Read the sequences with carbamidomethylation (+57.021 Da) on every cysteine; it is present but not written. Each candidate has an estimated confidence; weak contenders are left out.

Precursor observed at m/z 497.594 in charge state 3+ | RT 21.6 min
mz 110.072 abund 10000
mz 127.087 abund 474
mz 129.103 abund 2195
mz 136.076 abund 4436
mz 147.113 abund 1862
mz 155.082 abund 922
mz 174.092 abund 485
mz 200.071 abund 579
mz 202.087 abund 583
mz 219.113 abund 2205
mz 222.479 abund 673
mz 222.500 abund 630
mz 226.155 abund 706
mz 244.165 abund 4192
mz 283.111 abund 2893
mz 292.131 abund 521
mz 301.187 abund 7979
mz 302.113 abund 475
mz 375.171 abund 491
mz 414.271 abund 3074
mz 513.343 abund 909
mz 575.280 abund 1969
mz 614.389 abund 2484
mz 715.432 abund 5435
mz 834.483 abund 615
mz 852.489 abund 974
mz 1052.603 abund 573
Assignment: M(+15.99)YQSLHTTVIGPK (99%)
Elemental formula: C66H107N17O20S; Calculated monoisotopic mass: 1489.7599 Da; Matched intensity: 90%; Measured neutral mass: 1489.760 Da; Residues whose order the peaks leave open: M1-Q3, S4-L5
Annotation: 110.072 Imm-H, 301.187 y3+, 715.432 y7+, 136.076 Imm-Y, 244.165 y2+, 414.271 y4+, 283.111 a2+, 614.389 y6+, 129.103 y1-H2O+, 575.280 b5-CH4SO+, 147.113 y1+, 852.489 y8+, 155.082 internal-GP, 513.343 y5+, 226.155 y2-H2O+, 834.483 y8-H2O+, 1052.603 y10+, 292.131 internal-YQ, 127.087 internal-GP-CO

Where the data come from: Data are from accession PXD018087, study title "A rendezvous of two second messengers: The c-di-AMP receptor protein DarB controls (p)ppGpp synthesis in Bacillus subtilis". The sample material stems from Bacillus subtilis subsp. subtilis str. 168. Sample conditions: strain: 168; material: affinity pull-down eluate; extract: SDS-PAGE gel band, in-gel trypsin digest. Proteins were digested with trypsin. Fragment ions were generated by HCD.